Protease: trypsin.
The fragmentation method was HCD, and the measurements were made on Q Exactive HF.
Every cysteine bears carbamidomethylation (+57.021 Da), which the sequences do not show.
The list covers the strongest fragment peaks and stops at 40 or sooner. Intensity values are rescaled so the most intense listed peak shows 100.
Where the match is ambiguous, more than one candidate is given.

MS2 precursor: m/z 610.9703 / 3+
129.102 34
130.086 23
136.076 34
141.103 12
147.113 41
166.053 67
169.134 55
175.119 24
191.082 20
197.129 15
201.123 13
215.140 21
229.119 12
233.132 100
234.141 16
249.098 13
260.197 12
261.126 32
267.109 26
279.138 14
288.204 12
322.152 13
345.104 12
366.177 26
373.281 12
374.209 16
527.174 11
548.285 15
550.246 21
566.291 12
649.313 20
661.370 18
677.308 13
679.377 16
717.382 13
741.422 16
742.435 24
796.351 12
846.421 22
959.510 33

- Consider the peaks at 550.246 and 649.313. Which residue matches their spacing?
  Here the gap is 99.067, a match for valine (V) with its residue mass of 99.068.

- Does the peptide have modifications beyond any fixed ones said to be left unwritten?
  Yes. The peptide carries the following: oxidation on M10.

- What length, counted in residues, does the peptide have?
  It has 16 residues.

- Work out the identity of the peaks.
  147.113: y1+; 550.246: y5+; 649.313: y6+; 796.351: y7+; 267.109: b2+; 366.177: b3+; 566.291: b5+; 679.377: b6+; 129.102: y1-H2O+; 130.086: y1-NH3+; 249.098: b2-H2O+; 548.285: b5-H2O+; 661.370: b6-H2O+

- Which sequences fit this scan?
  EHVLSLLDQM(ox)VNDSSK (prob. 0.99)
Likely co-fragmented peptide: M(ox)LLENDDLLK (2+, m/z 610.32): 260.197: y2+; 261.126: b2+; 373.281: y3+; 374.209: b3+; 717.382: y6+; 846.421: y7+; 959.510: y8+